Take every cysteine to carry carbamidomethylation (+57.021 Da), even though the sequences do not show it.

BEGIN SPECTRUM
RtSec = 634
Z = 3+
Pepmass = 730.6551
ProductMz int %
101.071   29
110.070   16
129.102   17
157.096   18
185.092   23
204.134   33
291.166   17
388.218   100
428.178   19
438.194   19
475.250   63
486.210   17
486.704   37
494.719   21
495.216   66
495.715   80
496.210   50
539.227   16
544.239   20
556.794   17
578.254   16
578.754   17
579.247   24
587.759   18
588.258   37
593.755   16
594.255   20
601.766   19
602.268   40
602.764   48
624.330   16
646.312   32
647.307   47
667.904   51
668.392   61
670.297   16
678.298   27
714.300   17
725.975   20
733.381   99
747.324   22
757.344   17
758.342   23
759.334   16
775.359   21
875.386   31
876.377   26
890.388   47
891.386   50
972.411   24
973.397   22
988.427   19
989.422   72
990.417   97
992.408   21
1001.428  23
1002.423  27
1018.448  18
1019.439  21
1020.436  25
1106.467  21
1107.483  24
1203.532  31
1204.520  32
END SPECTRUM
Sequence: GGQAHHGTQNPSQDQGN[Deamidated]SPSGK [likely]; GGQAHHGTQNPSQDQ[Deamidated]GNSPSGK [unlikely]
The site of the modification is ambiguous.
Protein's organism: Homo sapiens
Neutral mass: 2188.943 Da
Peaks accounted for (best match): 388.218 is y4, 475.250 is y5, 891.386 is y9 iso1, 890.388 is y9, 647.307 is y7, 588.258 is b6, 204.134 is y2, 101.071 is imm Q, 1002.423 is y10-NH3 iso1, 1001.428 is y10-NH3, 758.342 is y8-NH3, 494.719 is b10++, 775.359 is y8, 544.239 is y11-H2O++, 601.766 is y12++, 988.427 is b10, 428.178 is int PSQD, 1018.448 is y10, 486.210 is b10-NH3++, 291.166 is y3, 714.300 is y14-NH3++, 578.754 is b12-NH3++ iso1, 757.344 is y8-H2O, 129.102 is y1-H2O, 578.254 is b12-NH3++, 110.070 is imm H

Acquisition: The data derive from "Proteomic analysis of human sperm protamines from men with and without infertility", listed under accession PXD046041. Sample species: Homo sapiens. The sample: material: sperm; extract: acid-extracted protamines, gel bands of protamine 1 and 2. Proteolytic enzyme: trypsin. Spectra from Orbitrap Fusion Lumos.